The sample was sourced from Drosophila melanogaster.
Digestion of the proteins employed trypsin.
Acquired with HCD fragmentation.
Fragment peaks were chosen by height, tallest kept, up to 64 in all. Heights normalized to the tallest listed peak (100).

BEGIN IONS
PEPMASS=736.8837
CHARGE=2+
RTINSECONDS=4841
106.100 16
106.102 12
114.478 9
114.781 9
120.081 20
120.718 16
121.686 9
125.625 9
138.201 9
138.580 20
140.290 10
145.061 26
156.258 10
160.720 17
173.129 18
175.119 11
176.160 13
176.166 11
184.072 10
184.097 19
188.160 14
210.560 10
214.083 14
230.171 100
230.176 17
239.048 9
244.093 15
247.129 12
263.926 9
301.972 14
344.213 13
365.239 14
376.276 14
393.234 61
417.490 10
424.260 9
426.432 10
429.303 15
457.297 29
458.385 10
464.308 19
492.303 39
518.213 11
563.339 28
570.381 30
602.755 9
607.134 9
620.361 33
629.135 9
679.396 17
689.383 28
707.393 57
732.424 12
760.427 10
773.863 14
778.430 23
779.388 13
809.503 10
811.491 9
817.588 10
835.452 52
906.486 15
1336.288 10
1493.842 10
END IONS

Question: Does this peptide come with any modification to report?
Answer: Yes, as follows: a TMT 6/10/11-plex tag on the N-terminus.

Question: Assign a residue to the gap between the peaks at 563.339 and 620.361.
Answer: Observed difference: 57.022. Matching residue: glycine (G). Residue mass: 57.021.

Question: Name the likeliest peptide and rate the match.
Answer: (+229.16)-YVAGSAGAGSGSLF - 99%

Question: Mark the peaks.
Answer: 120.081 -> Imm-F; 230.171 -> tag ion; 365.239 -> a1; 393.234 -> b1; 464.308 -> a2; 492.303 -> b2; 563.339 -> b3; 620.361 -> b4; 679.396 -> a5; 689.383 -> b5-18; 707.393 -> b5; 778.430 -> b6; 835.452 -> b7; 906.486 -> b8

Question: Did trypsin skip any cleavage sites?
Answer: None.